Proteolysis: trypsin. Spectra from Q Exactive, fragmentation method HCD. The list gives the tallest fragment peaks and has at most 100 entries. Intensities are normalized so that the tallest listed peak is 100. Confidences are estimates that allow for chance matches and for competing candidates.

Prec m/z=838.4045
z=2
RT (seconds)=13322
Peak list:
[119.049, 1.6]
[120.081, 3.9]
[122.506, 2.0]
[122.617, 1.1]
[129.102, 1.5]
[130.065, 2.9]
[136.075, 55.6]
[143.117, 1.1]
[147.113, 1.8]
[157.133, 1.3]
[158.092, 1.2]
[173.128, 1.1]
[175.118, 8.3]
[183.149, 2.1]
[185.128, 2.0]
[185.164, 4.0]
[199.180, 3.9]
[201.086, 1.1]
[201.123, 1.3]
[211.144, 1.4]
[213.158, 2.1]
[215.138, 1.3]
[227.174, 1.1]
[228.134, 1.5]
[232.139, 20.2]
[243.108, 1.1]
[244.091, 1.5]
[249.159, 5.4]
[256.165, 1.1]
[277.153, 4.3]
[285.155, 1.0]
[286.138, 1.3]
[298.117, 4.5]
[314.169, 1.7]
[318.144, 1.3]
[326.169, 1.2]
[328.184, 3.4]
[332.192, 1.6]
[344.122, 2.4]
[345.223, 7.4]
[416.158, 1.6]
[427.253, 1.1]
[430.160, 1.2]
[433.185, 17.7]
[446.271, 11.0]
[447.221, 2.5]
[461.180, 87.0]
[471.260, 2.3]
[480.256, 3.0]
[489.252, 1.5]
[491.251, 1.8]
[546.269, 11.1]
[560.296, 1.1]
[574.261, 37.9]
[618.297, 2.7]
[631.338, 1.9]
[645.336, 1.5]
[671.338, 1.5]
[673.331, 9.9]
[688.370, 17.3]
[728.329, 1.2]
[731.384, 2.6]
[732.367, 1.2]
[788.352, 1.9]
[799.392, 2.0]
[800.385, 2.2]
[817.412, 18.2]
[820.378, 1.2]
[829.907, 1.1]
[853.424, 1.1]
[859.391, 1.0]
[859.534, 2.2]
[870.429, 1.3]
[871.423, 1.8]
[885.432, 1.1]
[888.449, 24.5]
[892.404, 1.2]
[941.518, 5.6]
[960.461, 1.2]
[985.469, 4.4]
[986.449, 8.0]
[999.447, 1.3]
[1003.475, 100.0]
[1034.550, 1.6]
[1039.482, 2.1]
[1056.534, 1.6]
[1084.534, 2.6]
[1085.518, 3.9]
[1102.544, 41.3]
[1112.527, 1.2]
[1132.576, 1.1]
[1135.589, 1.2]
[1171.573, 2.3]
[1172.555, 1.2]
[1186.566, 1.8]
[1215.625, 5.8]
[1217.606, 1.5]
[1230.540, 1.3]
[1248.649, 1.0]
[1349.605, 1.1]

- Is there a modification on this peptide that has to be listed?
  Yes, specifically cyclisation to pyroglutamate on the N-terminus.

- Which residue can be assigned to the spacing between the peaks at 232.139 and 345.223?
  The residue matching the gap of 113.084 is leucine or isoleucine (L/I), residue mass 113.084.

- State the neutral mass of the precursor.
  1674.794 Da, the result of (m/z minus 1.00728) times 2.

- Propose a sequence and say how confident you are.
  [Gln->pyro-Glu]-QWYLVDAENQTLGR
Certainty: 99%
Other possibilities: none

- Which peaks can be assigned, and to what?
  1003.475 y(9)+ | 461.180 b(3)+ | 136.075 imm(Y) | 1102.544 y(10)+ | 574.261 b(4)+ | 888.449 y(8)+ | 232.139 y(2)+ | 817.412 y(7)+ | 433.185 a(3)+ | 688.370 y(6)+ | 546.269 a(4)+ | 446.271 y(4)+ | 673.331 b(5)+ | 175.118 y(1)+ | 986.449 y(9)-NH3+ | 345.223 y(3)+ | 1215.625 y(11)+ | 249.159 internal YL-CO | 298.117 b(2)+ | 985.469 y(9)-H2O+ | 277.153 internal YL | 185.164 internal LV-CO | 1085.518 y(10)-NH3+ | 328.184 internal LVD | 1084.534 y(10)-H2O+ | 800.385 y(7)-NH3+ | 213.158 internal LV | 788.352 b(6)+ | 491.251 internal YLVD | 871.423 y(8)-NH3+ | 244.091 internal EN | 671.338 y(6)-NH3+ | 645.336 a(5)+ | 1230.540 b(10)+ | 286.138 internal VDA | 215.138 internal TL | 158.092 y(1)-NH3+ | 201.086 internal AE | 243.108 internal NQ | 859.391 b(7)+

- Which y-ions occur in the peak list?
  y1, y2, y3, y4, y6, y7, y8, y9, y10 and y11.

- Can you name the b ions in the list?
  b2, b3, b4, b5, b6, b7 and b10.

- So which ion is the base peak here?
  You are looking at y(9)+ at m/z 1003.475, which corresponds to the last 9 residues (DAENQTLGR), charge 1+.